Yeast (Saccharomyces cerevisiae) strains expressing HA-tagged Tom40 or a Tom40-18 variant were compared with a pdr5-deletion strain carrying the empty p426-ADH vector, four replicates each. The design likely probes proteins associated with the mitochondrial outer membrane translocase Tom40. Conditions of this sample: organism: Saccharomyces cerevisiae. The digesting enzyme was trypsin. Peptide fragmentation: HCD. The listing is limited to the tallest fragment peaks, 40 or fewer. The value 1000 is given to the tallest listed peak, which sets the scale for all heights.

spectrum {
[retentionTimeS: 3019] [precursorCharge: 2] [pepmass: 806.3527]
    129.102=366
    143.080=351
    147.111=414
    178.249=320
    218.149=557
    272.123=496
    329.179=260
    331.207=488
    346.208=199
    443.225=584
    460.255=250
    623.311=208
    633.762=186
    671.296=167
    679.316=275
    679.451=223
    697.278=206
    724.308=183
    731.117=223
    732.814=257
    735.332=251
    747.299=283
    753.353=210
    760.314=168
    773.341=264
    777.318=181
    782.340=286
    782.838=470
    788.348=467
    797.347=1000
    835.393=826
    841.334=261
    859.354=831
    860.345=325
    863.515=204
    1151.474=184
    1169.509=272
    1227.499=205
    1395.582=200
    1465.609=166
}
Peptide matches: {"AAELSGSHPDYNQAK + an aluminium ion in place of three protons (+23.958 Da) (site open)": "probable, 90%"}
Annotated peaks: 129.10 -> y1-H2O; 143.08 -> b2; 147.11 -> y1; 218.15 -> y2; 272.12 -> b3; 329.18 -> y3-NH3; 346.21 -> y3; 443.23 -> y4-NH3; 460.26 -> y4; 623.31 -> y5; 633.76 -> b12^2+; 724.31 -> b14-H2O^2+; 735.33 -> b8-H2O; 753.35 -> b8; 797.35 -> prec-H2O^2+; 841.33 -> y7-H2O; 859.35 -> y7; 1227.50 -> y11; 1465.61 -> b14